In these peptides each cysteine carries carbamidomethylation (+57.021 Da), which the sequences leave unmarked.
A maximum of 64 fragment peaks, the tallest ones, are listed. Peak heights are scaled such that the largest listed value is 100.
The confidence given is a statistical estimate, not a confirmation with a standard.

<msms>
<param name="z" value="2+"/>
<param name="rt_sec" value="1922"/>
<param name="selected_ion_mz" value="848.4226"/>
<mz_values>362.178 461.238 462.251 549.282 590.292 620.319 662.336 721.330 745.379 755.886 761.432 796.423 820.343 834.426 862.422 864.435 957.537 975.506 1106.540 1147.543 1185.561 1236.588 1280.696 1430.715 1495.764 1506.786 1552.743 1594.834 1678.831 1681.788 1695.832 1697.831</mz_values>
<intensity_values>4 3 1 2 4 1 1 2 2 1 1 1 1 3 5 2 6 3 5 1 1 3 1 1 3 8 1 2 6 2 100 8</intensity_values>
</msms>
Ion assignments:
362.18  b3
549.28  y5
590.29  b5
620.32  y6
721.33  b6
834.43  b7
862.42  y8
975.51  y9
1106.54  y10
1147.54  b10
1430.72  y13-17
1695.83  p
Top hit: [Gln->pyro-Glu]-QHLVEMINQAAETTK (prob. 90%)
PTMs: cyclisation to pyroglutamate on the N-terminus; Formula: C72H118N20O25S; Mass error: +0.5 ppm; Explained intensity: 71%; Bonds covered: 6 of 14; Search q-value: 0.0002; Neutral mass: 1694.831 Da; Residues the ladder does not order: Q1-L3, V4-E5, N8-Q9, A11-K15

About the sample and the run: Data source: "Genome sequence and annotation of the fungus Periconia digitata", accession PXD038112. Sample species: Periconia digitata. Conditions of this sample: strain: Y3 (CNCM I-4278); material: mycelium. The digesting enzyme was trypsin. Source instrument: timsTOF Pro.